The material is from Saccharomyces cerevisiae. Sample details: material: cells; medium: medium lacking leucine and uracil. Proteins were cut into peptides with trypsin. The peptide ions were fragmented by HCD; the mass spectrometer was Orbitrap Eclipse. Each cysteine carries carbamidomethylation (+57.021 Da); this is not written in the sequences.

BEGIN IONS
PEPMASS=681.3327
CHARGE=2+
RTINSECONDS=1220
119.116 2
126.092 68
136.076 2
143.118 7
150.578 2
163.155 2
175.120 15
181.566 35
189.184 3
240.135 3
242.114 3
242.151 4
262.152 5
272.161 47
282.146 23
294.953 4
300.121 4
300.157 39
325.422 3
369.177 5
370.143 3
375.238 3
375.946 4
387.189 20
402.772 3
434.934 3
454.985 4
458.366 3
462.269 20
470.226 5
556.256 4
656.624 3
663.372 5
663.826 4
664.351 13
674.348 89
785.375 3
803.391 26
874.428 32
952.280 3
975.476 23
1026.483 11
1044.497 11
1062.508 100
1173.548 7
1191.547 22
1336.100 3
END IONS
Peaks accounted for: 126.092 imm. K(ac)-NH3, 143.118 a1, 175.120 y1, 262.152 y2, 272.161 a2, 282.146 b2-H2O, 300.121 PDS internal, 300.157 b2, 369.177 b3-H2O, 375.238 y3, 387.189 b3, 462.269 y4, 470.226 b4-H2O, 674.348 y6, 785.375 b7, 803.391 y7, 874.428 y8, 975.476 y9, 1044.497 y10-H2O, 1062.508 y10, 1173.548 y11-H2O, 1191.547 y11
Putative peptide: K[+42.0106]ESTAEPDSLSR
Confidence in the match: near certain, 99%
Competing matches: none
PTMs: acetylation on K1 | Theoretical neutral mass: 1360.6470 Da | Error: +2.8 ppm | Cleavages seen: 11 of 11 | From protein: Nucleus-vacuole junction protein 1 (NVJ1, P38881) | Position in protein: 248-259 | Species: Saccharomyces cerevisiae | Precursor neutral mass: 1360.651 Da | Order not shown by the fragments: none